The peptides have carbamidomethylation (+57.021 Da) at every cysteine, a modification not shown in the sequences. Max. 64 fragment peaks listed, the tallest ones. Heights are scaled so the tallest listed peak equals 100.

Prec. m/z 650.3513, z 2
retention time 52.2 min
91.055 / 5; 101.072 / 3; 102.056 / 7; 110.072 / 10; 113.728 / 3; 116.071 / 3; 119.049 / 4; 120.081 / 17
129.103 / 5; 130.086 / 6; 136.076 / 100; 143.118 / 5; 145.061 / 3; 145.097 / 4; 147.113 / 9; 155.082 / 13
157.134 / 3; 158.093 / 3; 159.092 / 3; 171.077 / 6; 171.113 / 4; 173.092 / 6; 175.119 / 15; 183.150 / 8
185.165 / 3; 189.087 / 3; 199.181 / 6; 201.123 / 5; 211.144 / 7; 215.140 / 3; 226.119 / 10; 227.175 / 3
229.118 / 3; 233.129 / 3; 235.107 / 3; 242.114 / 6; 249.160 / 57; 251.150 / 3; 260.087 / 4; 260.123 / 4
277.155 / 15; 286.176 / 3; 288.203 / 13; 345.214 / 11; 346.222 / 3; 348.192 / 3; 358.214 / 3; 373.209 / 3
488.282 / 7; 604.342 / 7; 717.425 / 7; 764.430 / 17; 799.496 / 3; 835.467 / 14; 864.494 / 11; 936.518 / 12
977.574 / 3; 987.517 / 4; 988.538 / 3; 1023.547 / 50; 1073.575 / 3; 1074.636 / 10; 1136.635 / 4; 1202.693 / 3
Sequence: YLSTALYAELR
ID confidence: high, 99%
Not ruled out: nothing close
Chemical formula: C60H94N14O18; Monoisotopic mass: 1298.6871 Da; Mass error: +0.8 ppm; Explained intensity: 64%; Bonds covered: 8 of 10; Order taken from the database: L6-Y7, A8-E9
Marked peaks:
102.056  E immonium
136.076  Y immonium
145.097  internal TA-CO
155.082  internal TA-H2O
158.093  y1-NH3
171.077  internal ST-H2O
173.092  internal TA
175.119  y1
189.087  internal ST
201.123  internal LS
235.107  internal YA
242.114  internal STA-H2O
249.160  a2
260.123  internal STA
277.155  b2
286.176  internal TAL
288.203  y2
348.192  internal ALY
373.209  internal LSTA
488.282  y4
764.430  y6
835.467  y7
936.518  y8
1023.547  y9
1136.635  y10

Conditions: Proteolytic enzyme: trypsin. Precursors were fragmented using HCD.